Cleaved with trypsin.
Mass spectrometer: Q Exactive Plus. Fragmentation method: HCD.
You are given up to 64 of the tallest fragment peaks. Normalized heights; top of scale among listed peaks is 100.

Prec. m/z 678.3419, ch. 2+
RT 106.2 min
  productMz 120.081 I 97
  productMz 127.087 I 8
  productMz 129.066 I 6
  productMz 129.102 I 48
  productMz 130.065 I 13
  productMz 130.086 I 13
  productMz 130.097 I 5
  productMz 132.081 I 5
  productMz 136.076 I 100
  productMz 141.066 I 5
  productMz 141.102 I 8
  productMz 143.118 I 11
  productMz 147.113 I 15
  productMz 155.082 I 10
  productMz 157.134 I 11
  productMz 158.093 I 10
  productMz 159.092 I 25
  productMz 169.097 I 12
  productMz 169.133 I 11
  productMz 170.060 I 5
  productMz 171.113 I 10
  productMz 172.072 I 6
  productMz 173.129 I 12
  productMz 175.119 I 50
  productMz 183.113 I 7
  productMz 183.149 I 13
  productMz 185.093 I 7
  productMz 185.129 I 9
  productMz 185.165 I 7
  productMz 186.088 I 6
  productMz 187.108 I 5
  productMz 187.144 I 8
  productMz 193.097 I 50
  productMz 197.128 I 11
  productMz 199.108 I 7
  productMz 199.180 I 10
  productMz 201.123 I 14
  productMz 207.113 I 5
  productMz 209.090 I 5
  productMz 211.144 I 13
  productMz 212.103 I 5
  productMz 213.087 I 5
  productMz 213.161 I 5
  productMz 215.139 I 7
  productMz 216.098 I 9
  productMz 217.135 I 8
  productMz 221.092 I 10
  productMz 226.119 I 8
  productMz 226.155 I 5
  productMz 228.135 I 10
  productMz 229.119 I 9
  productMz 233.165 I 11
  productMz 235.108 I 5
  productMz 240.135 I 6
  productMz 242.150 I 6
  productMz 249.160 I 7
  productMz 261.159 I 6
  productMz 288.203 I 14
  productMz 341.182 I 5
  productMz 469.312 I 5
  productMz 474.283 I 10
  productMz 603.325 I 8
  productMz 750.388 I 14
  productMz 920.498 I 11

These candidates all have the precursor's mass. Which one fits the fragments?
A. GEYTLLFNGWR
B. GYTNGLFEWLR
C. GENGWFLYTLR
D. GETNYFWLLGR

GYTNGLFEWLR, option B. The counts of b and y ions that match are 1 for A, 7 for B, 2 for C and 1 for D.

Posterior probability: 0.99
Annotated peaks: 120.081: Imm-F | 136.076: Imm-Y | 143.118: internal GL-CO | 158.093: y(1)-NH3 | 159.092: Imm-W | 171.113: internal GL | 172.072: internal NG | 175.119: y(1) | 193.097: a(2) | 216.098: internal TN | 221.092: b(2) | 233.165: internal LF-CO | 261.159: internal LF | 288.203: y(2) | 474.283: y(3) | 603.325: y(4) | 750.388: y(5) | 920.498: y(7)